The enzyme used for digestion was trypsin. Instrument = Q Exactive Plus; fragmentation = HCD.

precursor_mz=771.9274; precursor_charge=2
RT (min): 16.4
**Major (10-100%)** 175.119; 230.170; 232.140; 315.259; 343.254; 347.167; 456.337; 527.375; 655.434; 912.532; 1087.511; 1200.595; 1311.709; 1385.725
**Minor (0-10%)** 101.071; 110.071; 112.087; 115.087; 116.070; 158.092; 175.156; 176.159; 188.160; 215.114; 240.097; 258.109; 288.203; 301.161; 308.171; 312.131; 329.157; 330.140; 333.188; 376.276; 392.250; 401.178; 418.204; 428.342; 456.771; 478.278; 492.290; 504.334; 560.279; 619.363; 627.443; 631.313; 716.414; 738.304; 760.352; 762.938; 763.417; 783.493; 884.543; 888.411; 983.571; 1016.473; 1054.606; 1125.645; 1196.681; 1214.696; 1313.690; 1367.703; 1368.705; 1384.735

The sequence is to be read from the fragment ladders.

With m/z 771.9274 and charge 2+, the precursor has a neutral mass of 1541.840 Da.

The y-ion series, read from the C-terminus, with a start of 19.018 (water plus a proton):
y1 175.119: +156.101 = R
y2 232.140: +57.021 = G
y3 347.167: +115.027 = tentatively D
y4 418.204: +71.037 = A
y6 560.279: +142.075 = tentatively A + A
y7 631.313: +71.034 = A
y8 760.352: +129.039 = E
y9 888.411: +128.059 = Q
y10 1016.473: +128.062 = Q
y11 1087.511: +71.038 = A
y12 1200.595: +113.084 = L/I
Delta mass, final y ion to intact peptide (MH+): 342.25 = L/I with the terminal +229.16

b ladder (N-terminus first), start = proton (1.007):
b1 343.254: +342.247 = L/I with the terminal +229.16
b2 456.337: +113.083 = L/I
b3 527.375: +71.038 = A
b4 655.434: +128.059 = Q
b5 783.493: +128.059 = Q
b6 912.532: +129.039 = E
b7 983.571: +71.039 = A
b8 1054.606: +71.035 = A
b9 1125.645: +71.039 = A
b10 1196.681: +71.036 = A
b11 1311.709: +115.028 = tentatively D
Mass difference, last b ion to MH+ minus H2O: 213.13 = a gap consistent with G + R, or N + V

These singly charged ions give only part of the sequence: [TMT6plex]-LLAQQEAAAA[gap 115.028]GR. L = Leu or Ile.

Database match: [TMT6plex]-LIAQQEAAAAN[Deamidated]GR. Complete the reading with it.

115.028: N[Deamidated], 115.027 by calculation
The peptide's calculated mass is 1541.836 Da.

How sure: very strong, 99%
Peak labels: 175.119 -> y1, 232.140 -> y2, 347.167 -> y3, 418.204 -> y4, 560.279 -> y6, 631.313 -> y7, 760.352 -> y8, 888.411 -> y9, 1016.473 -> y10, 1087.511 -> y11, 1200.595 -> y12, 343.254 -> b1, 456.337 -> b2, 527.375 -> b3, 655.434 -> b4, 783.493 -> b5, 912.532 -> b6, 983.571 -> b7, 1054.606 -> b8, 1125.645 -> b9, 1196.681 -> b10, 1311.709 -> b11, 158.092 -> y1-NH3, 215.114 -> y2-NH3, 329.157 -> y3-H2O, 330.140 -> y3-NH3, 401.178 -> y4-NH3, 315.259 -> a1, 428.342 -> a2, 884.543 -> a6, 763.417 -> precursor-NH3++, 240.097 -> int(QE-H2O), 258.109 -> int(QE), 101.071 -> Q immonium, 112.087 -> R-NH3 immonium, 230.170 -> cleaved tag